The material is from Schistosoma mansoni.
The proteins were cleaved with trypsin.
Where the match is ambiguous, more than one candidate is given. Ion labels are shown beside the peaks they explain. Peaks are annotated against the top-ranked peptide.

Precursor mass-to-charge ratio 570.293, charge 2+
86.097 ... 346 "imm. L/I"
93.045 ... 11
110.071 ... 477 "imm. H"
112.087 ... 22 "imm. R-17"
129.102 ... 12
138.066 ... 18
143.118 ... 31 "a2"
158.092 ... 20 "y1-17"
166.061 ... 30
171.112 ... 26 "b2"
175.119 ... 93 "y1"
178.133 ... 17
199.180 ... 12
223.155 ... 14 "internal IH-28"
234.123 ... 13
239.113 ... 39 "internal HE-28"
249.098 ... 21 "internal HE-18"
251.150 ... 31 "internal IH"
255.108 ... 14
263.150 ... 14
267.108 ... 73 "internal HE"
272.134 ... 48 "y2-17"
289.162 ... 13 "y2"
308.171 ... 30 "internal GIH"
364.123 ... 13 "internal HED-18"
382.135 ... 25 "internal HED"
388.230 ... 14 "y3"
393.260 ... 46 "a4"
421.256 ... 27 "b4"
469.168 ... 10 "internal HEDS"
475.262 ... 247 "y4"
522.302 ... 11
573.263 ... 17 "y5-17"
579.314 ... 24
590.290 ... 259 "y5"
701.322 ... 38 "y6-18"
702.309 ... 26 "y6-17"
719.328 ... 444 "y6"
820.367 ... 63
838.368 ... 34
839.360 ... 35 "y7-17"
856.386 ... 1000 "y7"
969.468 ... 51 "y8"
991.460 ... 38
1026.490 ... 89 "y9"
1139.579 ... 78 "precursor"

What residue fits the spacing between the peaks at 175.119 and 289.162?
Gap 114.043: asparagine (N), residue mass 114.043.

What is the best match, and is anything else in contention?
LGIHEDSVNR
Probability correct: 99%

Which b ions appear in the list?
b2 and b4.